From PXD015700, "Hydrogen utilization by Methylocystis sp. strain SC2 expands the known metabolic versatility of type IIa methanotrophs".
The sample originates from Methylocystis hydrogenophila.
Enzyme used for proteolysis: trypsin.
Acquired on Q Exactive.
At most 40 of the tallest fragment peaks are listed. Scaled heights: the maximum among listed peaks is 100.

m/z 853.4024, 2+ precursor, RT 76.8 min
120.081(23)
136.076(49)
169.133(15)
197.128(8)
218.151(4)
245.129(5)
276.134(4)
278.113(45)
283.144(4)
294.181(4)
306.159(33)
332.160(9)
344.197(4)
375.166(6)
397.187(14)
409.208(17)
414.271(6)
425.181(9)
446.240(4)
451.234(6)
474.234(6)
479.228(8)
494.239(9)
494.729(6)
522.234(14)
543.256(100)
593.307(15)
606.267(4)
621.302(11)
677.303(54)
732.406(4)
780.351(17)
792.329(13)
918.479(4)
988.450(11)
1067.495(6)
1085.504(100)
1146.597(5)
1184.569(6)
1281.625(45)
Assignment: GGYFPVPPVDAGQDMR
Conf.: 99%
PTMs: none; Molecular formula: C76H112N20O23S; Theoretical neutral mass: 1704.7930 Da; Precursor error: -1.6 ppm; Bond coverage: 9 of 15; Protein: Glutamine synthetase (glnA, A0A3G8M7X7); Location: 179-194; Precursor neutral mass: 1704.790 Da; Residues whose order the peaks leave open: G1-Y3, P8-V9, G12-D14, M15-R16
Explained peaks:
120.081(23) imm(F)
136.076(49) imm(Y)
169.133(15) internal PV-CO
197.128(8) internal PV
218.151(4) ?
245.129(5) internal FP
276.134(4) ?
278.113(45) b3
283.144(4) ?
294.181(4) internal PVP
306.159(33) y2
332.160(9) ?
344.197(4) internal FPV
375.166(6) ?
397.187(14) a4
409.208(17) internal PPVD
414.271(6) ?
425.181(9) b4
446.240(4) ?
451.234(6) ?
474.234(6) ?
479.228(8) ?
494.239(9) a5
494.729(6) y9^2
522.234(14) b5
543.256(100) y10^2
593.307(15) a6
606.267(4) y5
621.302(11) b6
677.303(54) y6
732.406(4) ?
780.351(17) ?
792.329(13) y7
918.479(4) ?
988.450(11) y9
1067.495(6) y10-H2O
1085.504(100) y10
1146.597(5) ?
1184.569(6) y11
1281.625(45) y12